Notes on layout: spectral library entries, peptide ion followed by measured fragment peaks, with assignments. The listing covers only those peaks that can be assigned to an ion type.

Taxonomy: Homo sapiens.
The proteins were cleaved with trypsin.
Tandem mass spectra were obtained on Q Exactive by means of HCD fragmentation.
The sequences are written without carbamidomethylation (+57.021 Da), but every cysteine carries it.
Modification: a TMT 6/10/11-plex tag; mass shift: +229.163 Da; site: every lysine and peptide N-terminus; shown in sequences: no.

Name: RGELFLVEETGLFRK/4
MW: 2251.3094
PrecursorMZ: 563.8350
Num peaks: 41
120.0809 79 imm. F
201.1233 8 VE-28 internal
229.1183 12 VE internal
230.1701 100 intact tag
233.1645 13 LF-28 internal
259.0919 7 EE internal
261.1593 10 LF internal
286.6710 76 b3^2
343.2121 25 b4^2
376.2753 58 y1
416.7469 74 b5^2
425.2780 12 y5^2
473.2894 80 b6^2
475.8024 54 y6^2
515.3500 22 y2-17
522.8235 38 b7^2
540.3238 33 y7^2
555.3088 48 b3-17
572.3356 17 b3
587.3447 45 b8^2
595.8417 12 y8-18^2
604.8452 85 y8^2
651.8665 24 b9^2
654.3792 88 y9^2
662.4189 40 y3-17
668.3925 41 b4-17
685.4191 26 b4
693.3864 10 b10-18^2
710.9208 31 y10^2
711.4230 33 y10^2+i
721.8943 8 b11-18^2
722.3907 13 b11-17^2
730.9017 11 b11^2
731.4008 12 b11^2+i
784.4531 10 y11^2
804.4925 28 a5
815.4612 36 b5-17
832.4820 41 b5
917.5756 23 a6
928.5425 11 b6-17
945.5733 24 b6
Reliability: confident, 99%

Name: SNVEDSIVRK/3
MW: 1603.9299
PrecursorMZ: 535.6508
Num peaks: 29
230.1704 89 intact tag
289.2075 4 a1
307.7133 7 y3-17^2
317.2021 10 b1
359.2499 3 y1-17
376.2760 42 y1
403.2502 3 a2
416.2844 100 y5^2
431.2451 23 b2
456.2915 4 SIVR internal
473.7977 14 y6^2
502.3194 15 a3
515.3518 30 y2-17
530.3137 35 b3
614.4191 42 y3-17
615.3383 3 b9^2
631.3624 3 a4
636.3632 3 y9-17^2
644.8738 12 y9^2
659.3564 19 b4
727.5033 4 y4-17
774.3843 78 b5
814.5404 3 y5-17
831.5643 3 y5
843.4012 13 b6-18
861.4160 29 b6
946.4991 3 a7
974.5029 9 b7
1075.6302 7 y7
Reliability: confident, 99%

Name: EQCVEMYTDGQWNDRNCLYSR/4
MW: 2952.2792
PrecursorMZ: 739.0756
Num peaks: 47
133.0430 13 imm. C(cam)
136.0757 69 imm. Y
158.0924 8 y1-17
159.0917 12 imm. W
175.1190 22 y1
217.0820 6 TD internal
229.1184 5 VE internal
230.1701 18 intact tag
237.1234 6 YT-28 internal
244.1393 10 y2-18
245.1241 7 y2-17
262.1506 10 y2
265.1179 5 YT internal
331.2181 8 a1
359.2127 28 b1
425.2143 10 y3
459.2758 8 a2
484.7398 37 y7^2
487.2713 61 b2
538.2991 6 y4
619.3073 36 a3
647.3019 97 b3
692.3163 9 y10^2
692.8159 10 y10^2+i
698.3317 5 y5
718.3759 19 a4
746.3710 38 b4
776.3428 11 y12-17^2
784.8546 80 y12^2
785.3557 87 y12^2+i
812.3733 16 y6
842.3670 21 y13^2
847.4201 16 a5
875.4133 100 b5
892.8924 29 y14^2
965.4162 6 y15-18^2
968.4716 7 y7
974.4247 19 y15^2
1006.4534 26 b6
1031.4264 5 y16-17^2
1039.9410 11 y16^2
1066.4784 8 y8-17
1104.4590 7 y17^2
1104.9633 15 y17^2+i
1180.5146 12 y9-17
1366.6001 8 y10-17
1367.5988 10 y10-17+i
Reliability: confident, 99%

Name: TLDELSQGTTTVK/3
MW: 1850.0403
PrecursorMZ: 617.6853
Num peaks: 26
185.0918 10 TT-18 internal
198.0872 3 SQ-18 internal
203.1026 3 TT internal
216.0979 8 SQ internal
230.1700 45 intact tag
303.2224 4 a1
331.2182 9 b1
376.2752 79 y1
444.3009 9 b2
475.3438 46 y2
559.3283 58 b3
576.3914 37 y3
660.3760 16 a4
677.4384 25 y4
688.3708 100 b4
773.4609 12 a5
778.4879 7 y5
801.4550 35 b5
817.4982 7 y6-18
835.5063 14 y6
860.4924 4 a6
870.4750 15 b6-18
888.4882 14 b6
988.5561 3 a7
1016.5468 4 b7
1073.5652 8 b8
Reliability: confident, 99%

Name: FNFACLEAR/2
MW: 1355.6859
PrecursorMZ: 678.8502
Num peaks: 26
120.0809 19 imm. F
133.0430 14 imm. C(cam)
158.0922 15 y1-17
175.1188 43 y1
229.1288 8 y2-17
230.1700 100 intact tag
246.1557 57 y2
262.1180 5 NF internal
333.1559 4 NFA internal
349.2431 15 a1
377.2387 12 b1
488.2820 6 y4
491.2801 20 b2
610.3548 12 a3
638.3496 27 b3
648.3133 5 y5
681.3887 5 a4
709.3857 29 b4
719.3488 9 y6
841.4208 11 a5
866.4192 9 y7
869.4165 30 b5
954.5060 4 a6
980.4615 17 y8
982.5049 8 b6
1111.5427 14 b7
Reliability: confident, 99%

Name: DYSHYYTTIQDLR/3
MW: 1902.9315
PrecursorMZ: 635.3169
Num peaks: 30
136.0757 32 imm. Y
158.0924 9 y1-17
175.1188 30 y1
197.1032 11 SH-28 internal
225.0984 5 SH internal
230.1700 33 intact tag
244.0922 5 QD internal
251.1018 15 YS internal
271.1762 8 y2-17
288.2027 100 y2
357.1746 4 IQD internal
357.6734 16 b4-18^2
366.6790 32 b4^2
448.2107 18 b5^2
480.2654 14 a2
508.2604 49 b2
529.7421 4 b6^2
530.2429 5 b6^2+i
531.2880 3 y4
567.2972 19 a3
571.2593 5 b7-18^2
577.2820 19 b3-18
595.2921 60 b3
644.3727 8 y5
704.3547 5 a4
732.3506 9 b4
745.4200 13 y6
846.4660 25 y7
1009.5290 34 y8
1172.5936 16 y9
Reliability: confident, 99%